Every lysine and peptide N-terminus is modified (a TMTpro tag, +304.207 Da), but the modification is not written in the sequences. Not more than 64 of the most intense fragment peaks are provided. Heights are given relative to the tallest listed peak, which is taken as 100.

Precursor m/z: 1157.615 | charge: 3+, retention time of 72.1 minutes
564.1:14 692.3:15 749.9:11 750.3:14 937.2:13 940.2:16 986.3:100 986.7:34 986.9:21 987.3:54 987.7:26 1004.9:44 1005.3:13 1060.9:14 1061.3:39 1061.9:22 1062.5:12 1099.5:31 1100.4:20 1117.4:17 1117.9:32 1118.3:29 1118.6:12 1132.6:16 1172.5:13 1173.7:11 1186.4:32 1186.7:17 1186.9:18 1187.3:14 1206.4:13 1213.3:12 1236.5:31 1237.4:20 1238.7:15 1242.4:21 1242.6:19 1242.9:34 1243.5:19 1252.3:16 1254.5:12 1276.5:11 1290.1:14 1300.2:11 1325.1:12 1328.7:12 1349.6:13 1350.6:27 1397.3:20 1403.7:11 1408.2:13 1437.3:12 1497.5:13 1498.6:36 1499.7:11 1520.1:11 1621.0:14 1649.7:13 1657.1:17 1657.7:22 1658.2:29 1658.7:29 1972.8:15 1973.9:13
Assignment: FNKEQQN(deam)AFYEILHLPNLTEEQR 0.90
Formula: C144[13C]14H242N36[15N]4O47 | Theoretical neutral mass: 3469.8127 Da | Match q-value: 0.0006 | Protein match: Immunoglobulin G-binding protein A (spa, P38507) | Location: 274-296 | Measured neutral mass: 3469.823 Da | Stretches of unproven order: F1-E4, A8-E11, P16-L18, T19-E20, E21-R23
Assigned peaks:
564.1 14 b4^2
692.3 15 b6^2
749.9 11 b7^2
750.3 14 ?
937.2 13 b18^3
940.2 16 ?
986.3 100 y8
986.7 34 y16^2
986.9 21 ?
987.3 54 ?
987.7 26 ?
1004.9 44 b11^2
1005.3 13 ?
1060.9 14 ?
1061.3 39 b12^2
1061.9 22 ?
1062.5 12 ?
1099.5 31 y9
1100.4 20 y9 M+1
1117.4 17 ?
1117.9 32 b13^2
1118.3 29 ?
1118.6 12 ?
1132.6 16 ?
1172.5 13 y19^2
1173.7 11 ?
1186.4 32 b14^2
1186.7 17 ?
1186.9 18 ?
1187.3 14 ?
1206.4 13 ?
1213.3 12 ?
1236.5 31 y10
1237.4 20 y10 M+1
1238.7 15 b5-NH3
1242.4 21 ?
1242.6 19 ?
1242.9 34 b15^2
1243.5 19 ?
1252.3 16 ?
1254.5 12 ?
1276.5 11 ?
1290.1 14 ?
1300.2 11 ?
1325.1 12 ?
1328.7 12 ?
1349.6 13 y11
1350.6 27 ?
1397.3 20 ?
1403.7 11 ?
1408.2 13 ?
1437.3 12 ?
1497.5 13 ?
1498.6 36 b7
1499.7 11 b7 M+1
1520.1 11 b20^2
1621.0 14 ?
1649.7 13 ?
1657.1 17 ?
1657.7 22 ?
1658.2 29 ?
1658.7 29 ?
1972.8 15 y16
1973.9 13 y16 M+1

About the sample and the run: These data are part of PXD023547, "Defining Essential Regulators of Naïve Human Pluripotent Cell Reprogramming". The sample was prepared from Homo sapiens. Sample details: material: pluripotent stem cell chromatin; extract: anti-PCGF3+5 chromatin immunoprecipitation (RIME). Digested with trypsin. Run on Orbitrap Fusion Lumos, fragmented with CID. Fragment m/z values are accurate only to about 0.5.